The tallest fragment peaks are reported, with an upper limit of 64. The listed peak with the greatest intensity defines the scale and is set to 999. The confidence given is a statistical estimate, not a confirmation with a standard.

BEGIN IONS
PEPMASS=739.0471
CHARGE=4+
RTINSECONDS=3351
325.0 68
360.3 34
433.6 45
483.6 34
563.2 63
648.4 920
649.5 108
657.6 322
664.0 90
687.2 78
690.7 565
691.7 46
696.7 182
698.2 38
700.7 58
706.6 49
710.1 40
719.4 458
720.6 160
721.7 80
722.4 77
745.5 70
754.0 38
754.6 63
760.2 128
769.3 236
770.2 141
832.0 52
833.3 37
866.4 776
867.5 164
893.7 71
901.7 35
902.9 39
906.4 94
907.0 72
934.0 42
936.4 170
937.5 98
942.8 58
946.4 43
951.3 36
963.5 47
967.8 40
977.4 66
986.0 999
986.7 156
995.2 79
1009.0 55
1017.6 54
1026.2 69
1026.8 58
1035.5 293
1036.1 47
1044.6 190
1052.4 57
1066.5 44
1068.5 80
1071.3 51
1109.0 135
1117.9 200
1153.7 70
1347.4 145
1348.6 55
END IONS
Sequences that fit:
- S[+79.9663]EDDSAKFDS[+79.9663]NEEDTASVFAPSFGLK (speculative)
- SEDDS[+79.9663]AKFDS[+79.9663]NEEDTASVFAPSFGLK (speculative)
- SEDDSAKFDS[+79.9663]NEEDT[+79.9663]ASVFAPSFGLK (speculative)
- S[+79.9663]EDDSAKFDSNEEDT[+79.9663]ASVFAPSFGLK (speculative)
Localization is not certain.
Marked peaks, assuming the first:
y7^2 360.3
y6 648.4
y6 M+1 649.5
y7 719.4
y7 M+1 720.6
y8 866.4
y8 M+1 867.5
b16^2 951.3
b9-98 977.4
b17-18^2 986.0
b18-18^2 or y10-17 1035.5
b18^2 1044.6
b19-18^2 1109.0
b19^2 1117.9
b24^2 1347.4

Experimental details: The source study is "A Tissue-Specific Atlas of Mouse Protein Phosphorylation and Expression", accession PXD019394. The origin of the sample is Mus musculus. Conditions of this sample: run type: fraction series; material: testis; extract: phosphopeptides, SCX-IMAC enrichment; fraction: 4. The sample was digested using trypsin. The peptide ions were fragmented by CID; the mass spectrometer was LTQ Orbitrap. The fragment scans are low resolution (about ±0.5 m/z).